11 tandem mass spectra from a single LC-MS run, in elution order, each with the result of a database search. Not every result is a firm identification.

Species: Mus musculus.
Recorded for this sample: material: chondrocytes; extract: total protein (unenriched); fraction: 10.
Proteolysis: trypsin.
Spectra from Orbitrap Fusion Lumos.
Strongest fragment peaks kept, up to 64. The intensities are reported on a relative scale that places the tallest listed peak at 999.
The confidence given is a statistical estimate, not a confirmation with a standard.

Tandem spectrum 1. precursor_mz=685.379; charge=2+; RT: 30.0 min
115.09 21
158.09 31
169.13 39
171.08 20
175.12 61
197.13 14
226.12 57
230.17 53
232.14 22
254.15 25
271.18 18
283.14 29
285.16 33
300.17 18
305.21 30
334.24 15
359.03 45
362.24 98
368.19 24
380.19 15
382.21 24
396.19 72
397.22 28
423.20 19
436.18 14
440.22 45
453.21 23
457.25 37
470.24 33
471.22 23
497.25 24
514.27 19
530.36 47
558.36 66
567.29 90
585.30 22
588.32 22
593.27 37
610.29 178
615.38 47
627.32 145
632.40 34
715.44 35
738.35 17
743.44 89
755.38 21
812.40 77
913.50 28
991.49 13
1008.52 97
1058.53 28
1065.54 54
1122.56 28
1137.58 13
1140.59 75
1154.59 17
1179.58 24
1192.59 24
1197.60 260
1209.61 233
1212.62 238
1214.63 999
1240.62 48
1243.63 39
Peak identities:
y1-NH3 158.09
y1 175.12
y2 232.14
int. PVG 254.15
int. GPQ 283.14
int. VGQ 285.16
tag ion 305.21
a1 334.24
b1 362.24
int. PVGQ 382.21
int. QP(+15.99)GP 396.19
y4-NH3 440.22
int. P(+15.99)GPQG 453.21
y4 457.25
y5-NH3 497.25
y5 514.27
a3 530.36
b3 558.36
y6-NH3 610.29
b4 615.38
y6 627.32
a5 715.44
y7-NH3 738.35
b5 743.44
y7 755.38
y8 812.40
b7 913.50
y10-NH3 991.49
y10 1008.52
Match: (+304.21)-GPVGQP(+15.99)GPQGR
Confidence in the match: high, 90%
Other possibilities: -
Chemical formula: C52[13C]7H97N17[15N]2O18 | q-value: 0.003 | Protein: Collagen alpha-2(IX) chain (Col9a2, Q07643)

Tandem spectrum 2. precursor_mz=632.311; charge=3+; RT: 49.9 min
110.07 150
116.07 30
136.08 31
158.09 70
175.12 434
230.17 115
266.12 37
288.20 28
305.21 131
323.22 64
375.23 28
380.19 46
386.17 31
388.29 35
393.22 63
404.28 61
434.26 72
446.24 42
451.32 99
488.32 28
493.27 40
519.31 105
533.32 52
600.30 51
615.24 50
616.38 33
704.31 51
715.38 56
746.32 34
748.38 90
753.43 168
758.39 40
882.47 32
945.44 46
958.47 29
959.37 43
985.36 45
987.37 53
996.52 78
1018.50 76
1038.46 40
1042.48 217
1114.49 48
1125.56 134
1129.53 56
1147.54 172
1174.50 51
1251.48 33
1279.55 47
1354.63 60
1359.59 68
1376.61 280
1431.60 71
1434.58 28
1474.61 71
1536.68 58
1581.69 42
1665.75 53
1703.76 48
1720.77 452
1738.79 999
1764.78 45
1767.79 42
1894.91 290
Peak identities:
Imm-H 110.07
y1-NH3 158.09
y1 175.12
y2 288.20
tag ion 305.21
y3 375.23
b1 404.28
y4 488.32
b2 519.31
y5 616.38
b9++ 704.31
y12++ 746.32
b4 748.38
y6 753.43
y7 882.47
y8 996.52
y9-H2O 1129.53
y9 1147.54
b8 1279.55
y11-NH3 1359.59
y11 1376.61
y12-NH3 1474.61
parent 1894.91
Match: (+304.21)-VDNDENEHQLSLR and a sodium ion in place of a proton (+21.982 Da), position not fixed by the fragments
Confidence in the match: high, 90%
Other possibilities: -
Protein: Nucleophosmin (Npm1, Q61937)

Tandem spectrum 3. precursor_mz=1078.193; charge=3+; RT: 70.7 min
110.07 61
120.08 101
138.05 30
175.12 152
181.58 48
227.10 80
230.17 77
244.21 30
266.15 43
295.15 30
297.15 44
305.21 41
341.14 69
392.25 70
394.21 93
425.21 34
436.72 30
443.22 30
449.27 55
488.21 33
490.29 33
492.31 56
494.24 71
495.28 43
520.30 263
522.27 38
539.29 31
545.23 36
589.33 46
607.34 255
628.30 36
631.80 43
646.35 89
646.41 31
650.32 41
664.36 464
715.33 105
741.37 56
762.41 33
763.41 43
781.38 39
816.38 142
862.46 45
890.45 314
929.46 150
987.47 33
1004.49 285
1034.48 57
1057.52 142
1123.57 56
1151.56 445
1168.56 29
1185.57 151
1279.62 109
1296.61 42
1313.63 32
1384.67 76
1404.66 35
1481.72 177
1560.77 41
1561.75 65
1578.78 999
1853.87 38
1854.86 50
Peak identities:
Imm-H 110.07
Imm-F 120.08
y1 175.12
int. PE 227.10
int. PPA 266.15
y2-NH3 295.15
int. PAQ 297.15
tag ion 305.21
int. PEN 341.14
b1 392.25
int. PPAQ 394.21
int. PAQQ 425.21
y3 443.22
b2 449.27
int. PENF 488.21
a3 492.31
b3 520.30
int. PPAQQ 522.27
b4-H2O 589.33
b4 607.34
y5 628.30
b5-H2O 646.35
int. PPAQQQ 650.32
b5 664.36
y6 715.33
y13++ 741.37
y14-NH3++ 781.38
y7 816.38
a7 862.46
b7 890.45
y8 929.46
b8-NH3 987.47
b8 1004.49
y9 1057.52
a9 1123.57
b9 1151.56
y10 1185.57
b10 1279.62
y11-NH3 1296.61
y11 1313.63
y12 1384.67
y13 1481.72
y14-H2O 1560.77
y14-NH3 1561.75
y14 1578.78
y17 1853.87
Match: (+304.21)-SGASGPENFQVGSMPPAQQQITSGQMHR picked at isotope +1
Confidence in the match: very high, 99%
Other possibilities: -
Chemical formula: C129[13C]7H216N40[15N]2O45S2 | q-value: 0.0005 | Protein: Talin-1 (Tln1, P26039)

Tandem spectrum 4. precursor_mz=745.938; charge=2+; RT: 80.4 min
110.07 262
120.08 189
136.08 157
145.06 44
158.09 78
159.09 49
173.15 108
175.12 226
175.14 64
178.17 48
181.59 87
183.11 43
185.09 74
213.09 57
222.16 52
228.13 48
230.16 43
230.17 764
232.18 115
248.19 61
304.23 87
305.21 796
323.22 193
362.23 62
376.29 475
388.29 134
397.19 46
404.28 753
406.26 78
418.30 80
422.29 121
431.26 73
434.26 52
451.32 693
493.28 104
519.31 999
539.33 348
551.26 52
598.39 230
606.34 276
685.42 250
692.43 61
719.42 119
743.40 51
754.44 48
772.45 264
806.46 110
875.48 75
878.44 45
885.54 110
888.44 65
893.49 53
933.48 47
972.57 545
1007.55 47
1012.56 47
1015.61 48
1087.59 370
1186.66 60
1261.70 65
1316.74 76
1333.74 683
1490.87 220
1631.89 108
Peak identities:
Imm-F 120.08
tag ion 305.21
a1 376.29
b1 404.28
y1 451.32
b2 519.31
y2 598.39
b3 606.34
y3 685.42
b4 719.42
y4-H2O 754.44
y4 772.45
b5 806.46
b6-H2O 875.48
y5 885.54
b6 893.49
y6 972.57
y7 1087.59
parent 1490.87
Match: (+304.21)-VN(+0.98)SLSSFK(+304.21)
Confidence in the match: very high, 99%
Other possibilities: -
Chemical formula: C55[13C]14H113N11[15N]4O20 | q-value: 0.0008 | Protein: Collagen alpha-2(VI) chain (Col6a2, Q02788)

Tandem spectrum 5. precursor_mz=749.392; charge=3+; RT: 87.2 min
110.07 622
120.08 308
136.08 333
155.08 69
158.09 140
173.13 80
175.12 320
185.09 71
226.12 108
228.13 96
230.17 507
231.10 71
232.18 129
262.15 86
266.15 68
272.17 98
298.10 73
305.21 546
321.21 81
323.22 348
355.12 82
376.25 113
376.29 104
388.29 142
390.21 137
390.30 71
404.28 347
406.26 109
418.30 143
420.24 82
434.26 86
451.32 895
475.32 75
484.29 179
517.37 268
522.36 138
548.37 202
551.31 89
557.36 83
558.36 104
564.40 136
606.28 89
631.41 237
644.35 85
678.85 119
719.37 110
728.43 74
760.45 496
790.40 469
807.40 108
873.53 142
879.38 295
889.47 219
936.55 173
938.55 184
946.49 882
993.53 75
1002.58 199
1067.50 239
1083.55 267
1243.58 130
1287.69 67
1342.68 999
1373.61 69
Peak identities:
Imm-H 110.07
y1-NH3 158.09
y1 175.12
int. GVA 228.13
y2 262.15
tag ion 305.21
int. C(+57.02)HG 355.12
a1 376.29
y3 390.21
b1 404.28
b2 517.37
y5 606.28
b3 631.41
b9++ 678.85
y6 719.37
b4 760.45
y7 790.40
b5 873.53
y8 889.47
y9 946.49
b6 1002.58
y10 1083.55
y11 1243.58
Match: (+304.21)-VLNELEC(+57.02)HGVALSEQSR picked at isotope +1
Confidence in the match: very high, 99%
Other possibilities: -
Chemical formula: C88[13C]7H158N26[15N]2O32S | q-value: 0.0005 | Protein: F-BAR and double SH3 domains protein 2 (Fchsd2, Q3USJ8)

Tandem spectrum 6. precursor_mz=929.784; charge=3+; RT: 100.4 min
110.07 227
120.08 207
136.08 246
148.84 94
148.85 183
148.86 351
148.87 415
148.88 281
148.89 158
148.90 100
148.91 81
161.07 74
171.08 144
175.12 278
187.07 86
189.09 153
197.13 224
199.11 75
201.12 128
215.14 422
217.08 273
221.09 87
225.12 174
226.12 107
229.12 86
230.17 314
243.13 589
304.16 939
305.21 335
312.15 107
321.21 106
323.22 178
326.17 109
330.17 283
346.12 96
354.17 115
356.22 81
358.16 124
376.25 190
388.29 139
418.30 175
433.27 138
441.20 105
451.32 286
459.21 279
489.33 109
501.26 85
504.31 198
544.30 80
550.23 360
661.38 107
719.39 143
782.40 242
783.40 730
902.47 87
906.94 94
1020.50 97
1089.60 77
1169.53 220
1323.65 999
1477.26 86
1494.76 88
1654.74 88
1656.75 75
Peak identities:
Imm-Y 136.08
y1 175.12
a2 189.09
b2 217.08
y2 304.16
tag ion 305.21
b3-H2O 312.15
b3 330.17
int. IEL 356.22
int. DIE 358.16
b4-H2O 441.20
b4 459.21
y4 550.23
int. PEK(+304.21)DMD 1020.50
y8 1323.65
Match: TDIELEIYGMEGIPEK(+304.21)DMDER
Confidence in the match: high, 90%
Other possibilities: -
Chemical formula: C113[13C]7H192N26[15N]2O43S2 | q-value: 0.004

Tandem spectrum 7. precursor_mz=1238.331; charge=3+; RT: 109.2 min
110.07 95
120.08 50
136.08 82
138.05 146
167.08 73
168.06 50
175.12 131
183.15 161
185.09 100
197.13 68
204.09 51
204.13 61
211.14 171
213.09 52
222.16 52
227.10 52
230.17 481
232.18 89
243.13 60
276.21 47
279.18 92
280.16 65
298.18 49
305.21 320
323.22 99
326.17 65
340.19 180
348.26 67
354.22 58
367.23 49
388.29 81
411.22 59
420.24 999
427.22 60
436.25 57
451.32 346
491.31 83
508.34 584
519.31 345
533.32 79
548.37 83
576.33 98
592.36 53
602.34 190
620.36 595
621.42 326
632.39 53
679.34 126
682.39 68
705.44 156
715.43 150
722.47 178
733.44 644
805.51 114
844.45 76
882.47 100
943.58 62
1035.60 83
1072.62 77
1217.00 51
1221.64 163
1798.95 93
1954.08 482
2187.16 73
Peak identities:
int. PS-H2O 167.08
int. LP-CO 183.15
int. PS 185.09
int. LP 211.14
int. LE 243.13
int. PSL-H2O 280.16
int. PSL 298.18
tag ion 305.21
int. PLE 340.19
int. PLEA 411.22
b1 420.24
int. PSLE 427.22
y1 451.32
a2 491.31
y2 508.34
b2 519.31
a3 592.36
b3-H2O 602.34
b3 620.36
y3 621.42
y4-NH3 705.44
b4-H2O 715.43
y4 722.47
b4 733.44
y5-CH4SO 805.51
b6 943.58
y7-CH4SO 1035.60
b7 1072.62
b15 1954.08
Match: (+304.21)-DVTLPLEAERPLVTDMTPSLETEM(+15.99)TLGK(+304.21) picked at isotope +2
Confidence in the match: low, 55%
Other possibilities: (+304.21)-DVTLPLEAERPLVTDM(+15.99)TPSLETEMTLGK(+304.21) picked at isotope +2 [very low, 25%]; (+304.21)-DVTLPLEAERPLVTDMTP(+15.99)SLETEMTLGK(+304.21) picked at isotope +2 [very low, 10%]
The peaks do not settle the modification site.
Protein: Microtubule-associated protein 4 (Map4, P27546)

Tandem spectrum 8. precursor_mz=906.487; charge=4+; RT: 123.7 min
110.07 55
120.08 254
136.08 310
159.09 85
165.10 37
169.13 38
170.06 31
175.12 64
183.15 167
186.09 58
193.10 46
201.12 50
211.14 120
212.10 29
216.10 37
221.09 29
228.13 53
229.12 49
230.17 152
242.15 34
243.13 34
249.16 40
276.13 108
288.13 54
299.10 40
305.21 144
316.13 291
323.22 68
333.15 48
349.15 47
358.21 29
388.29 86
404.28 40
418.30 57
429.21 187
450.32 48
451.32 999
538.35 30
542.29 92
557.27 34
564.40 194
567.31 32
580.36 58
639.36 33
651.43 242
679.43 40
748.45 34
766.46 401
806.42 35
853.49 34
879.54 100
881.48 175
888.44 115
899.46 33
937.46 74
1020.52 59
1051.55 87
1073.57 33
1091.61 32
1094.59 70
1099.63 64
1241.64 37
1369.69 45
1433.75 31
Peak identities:
Imm-F 120.08
Imm-Y 136.08
Imm-W 159.09
int. PI-CO 183.15
int. QG 186.09
int. GY-CO 193.10
int. SL 201.12
int. PI 211.14
int. GY 221.09
int. IN 228.13
int. ID 229.12
int. LQ 242.15
int. EL 243.13
int. FQ 276.13
a2 288.13
tag ion 305.21
b2 316.13
int. FQG 333.15
int. QGY 349.15
int. PIF 358.21
b3 429.21
y1 451.32
b4 542.29
y2 564.40
int. PINLE 567.31
y3 651.43
y4-H2O 748.45
y4 766.46
y5 879.54
y7 1099.63
Match: WELLQQM(+15.99)NVGTRPINLEPIFQGYIDSLK(+304.21)
Confidence in the match: moderate, 65%
Other possibilities: WELLQQMNVGTRP(+15.99)INLEPIFQGYIDSLK(+304.21) [very low, 10%]; WELLQQMNVGTRPINLEP(+15.99)IFQGYIDSLK(+304.21) [very low, 10%]
The peaks do not settle the modification site.
Protein: Keratin, type II cytoskeletal 2 epidermal (KRT2, P35908)

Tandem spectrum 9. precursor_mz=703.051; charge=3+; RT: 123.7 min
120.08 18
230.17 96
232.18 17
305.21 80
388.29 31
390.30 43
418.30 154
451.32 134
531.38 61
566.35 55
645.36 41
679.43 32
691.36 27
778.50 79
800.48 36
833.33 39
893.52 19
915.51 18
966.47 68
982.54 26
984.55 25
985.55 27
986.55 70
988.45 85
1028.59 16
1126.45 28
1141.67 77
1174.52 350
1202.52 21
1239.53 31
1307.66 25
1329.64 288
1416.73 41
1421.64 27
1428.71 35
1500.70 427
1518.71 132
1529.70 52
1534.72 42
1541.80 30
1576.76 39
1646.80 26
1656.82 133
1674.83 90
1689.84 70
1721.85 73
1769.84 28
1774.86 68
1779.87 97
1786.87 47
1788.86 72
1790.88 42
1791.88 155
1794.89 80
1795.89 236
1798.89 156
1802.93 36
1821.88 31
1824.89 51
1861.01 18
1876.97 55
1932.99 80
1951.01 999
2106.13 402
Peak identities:
tag ion 305.21
a1 390.30
b1 418.30
y1 451.32
b2 531.38
y2 566.35
y3 679.43
y4 778.50
y5 915.51
b5 966.47
y6 1028.59
y7 1141.67
b8 1329.64
y9 1416.73
b9 1428.71
b10 1541.80
y10 1576.76
b11 1656.82
y11 1689.84
Match: (+304.21)-LIC(+57.02)C(+57.02)DILDVLDK(+304.21) + a sodium ion in place of a proton (+21.982 Da) (site open)
Confidence in the match: high, 90%
Other possibilities: -
Protein: 14-3-3 protein epsilon (Ywhae, P62259)

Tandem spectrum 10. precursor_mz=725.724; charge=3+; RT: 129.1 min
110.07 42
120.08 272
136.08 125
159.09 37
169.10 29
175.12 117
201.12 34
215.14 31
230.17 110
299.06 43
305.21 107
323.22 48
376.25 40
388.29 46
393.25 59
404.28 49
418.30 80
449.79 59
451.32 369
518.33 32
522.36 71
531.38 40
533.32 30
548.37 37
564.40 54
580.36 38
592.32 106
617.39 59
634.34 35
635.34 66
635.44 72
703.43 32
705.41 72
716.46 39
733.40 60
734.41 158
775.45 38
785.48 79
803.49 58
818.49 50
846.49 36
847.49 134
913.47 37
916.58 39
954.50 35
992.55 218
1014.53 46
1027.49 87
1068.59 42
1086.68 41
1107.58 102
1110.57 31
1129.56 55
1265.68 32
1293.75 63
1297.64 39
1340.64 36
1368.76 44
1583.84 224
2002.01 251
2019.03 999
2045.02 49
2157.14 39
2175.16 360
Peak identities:
Imm-F 120.08
y1 175.12
tag ion 305.21
b1 376.25
b3 592.32
b4 705.41
b5 818.49
y9 992.55
b7 1068.59
y10 1107.58
y12-NH3 1340.64
y14 1583.84
parent 2175.16
Match: (+304.21)-ATDLLLDDSLVSLFGNR, carrying a sodium ion in place of a proton (+21.982 Da) at an undetermined site
Confidence in the match: low, 40%
Other possibilities: -

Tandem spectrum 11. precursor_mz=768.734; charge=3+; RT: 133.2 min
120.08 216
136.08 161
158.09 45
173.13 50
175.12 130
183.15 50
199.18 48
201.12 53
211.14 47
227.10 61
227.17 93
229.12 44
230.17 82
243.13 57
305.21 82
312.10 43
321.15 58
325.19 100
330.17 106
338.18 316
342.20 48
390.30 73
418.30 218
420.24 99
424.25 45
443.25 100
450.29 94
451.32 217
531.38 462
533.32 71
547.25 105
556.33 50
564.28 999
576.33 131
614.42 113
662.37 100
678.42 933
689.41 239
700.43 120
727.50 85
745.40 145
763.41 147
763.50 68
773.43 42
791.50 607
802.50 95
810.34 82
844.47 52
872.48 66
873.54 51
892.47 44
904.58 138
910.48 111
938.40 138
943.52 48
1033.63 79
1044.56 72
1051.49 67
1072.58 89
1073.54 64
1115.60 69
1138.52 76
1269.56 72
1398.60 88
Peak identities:
Imm-Y 136.08
y1-NH3 158.09
int. SL-CO 173.13
y1 175.12
int. LI-CO 199.18
int. SL 201.12
int. PE 227.10
int. LI 227.17
int. IE 243.13
tag ion 305.21
y2-NH3 321.15
y2 338.18
a1 390.30
b1 418.30
b2 531.38
y4-NH3 547.25
y4 564.28
b3-CH4SO 614.42
b3 678.42
b4-CH4SO 727.50
a4 763.50
b4 791.50
y6 810.34
b5 904.58
y7 938.40
b6 1033.63
y8 1051.49
y9 1138.52
y10 1269.56
y11 1398.60
Match: (+304.21)-LLM(+15.99)LIEMSLQMDPEYR picked at isotope +2
Confidence in the match: very high, 99%
Other possibilities: -
Chemical formula: C95[13C]7H169N21[15N]2O30S3 | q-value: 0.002 | Protein: Vesicle-fusing ATPase (Nsf, P46460)